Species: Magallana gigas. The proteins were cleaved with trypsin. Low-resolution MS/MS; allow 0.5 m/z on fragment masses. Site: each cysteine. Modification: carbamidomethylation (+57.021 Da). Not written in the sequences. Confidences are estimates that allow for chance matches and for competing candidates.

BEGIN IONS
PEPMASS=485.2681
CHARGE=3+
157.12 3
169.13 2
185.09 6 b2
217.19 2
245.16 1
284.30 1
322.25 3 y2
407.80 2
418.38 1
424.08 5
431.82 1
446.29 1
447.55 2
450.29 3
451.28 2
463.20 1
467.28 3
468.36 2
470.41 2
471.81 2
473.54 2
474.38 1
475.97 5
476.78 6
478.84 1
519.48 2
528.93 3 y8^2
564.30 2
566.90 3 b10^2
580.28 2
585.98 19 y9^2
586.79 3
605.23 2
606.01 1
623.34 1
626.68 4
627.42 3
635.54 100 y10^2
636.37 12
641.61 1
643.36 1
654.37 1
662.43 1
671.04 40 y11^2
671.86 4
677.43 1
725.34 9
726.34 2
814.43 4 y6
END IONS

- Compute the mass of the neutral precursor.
  1452.782 Da [(m/z − 1.00728) × 3].

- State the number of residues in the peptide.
  12 residues in total.

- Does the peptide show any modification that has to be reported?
  Negative.

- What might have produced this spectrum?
  IAVNNQHLLEFR (confidence 0.99)

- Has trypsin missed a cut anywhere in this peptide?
  There are none.

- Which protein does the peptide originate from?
  Galectin (A0A8W8I3Y3), residues 299 to 310 (other genes whose proteins hold it: 5).

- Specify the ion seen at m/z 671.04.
  m/z 671.04 represents y11^2, namely the last 11 residues (AVNNQHLLEFR), charge 2+.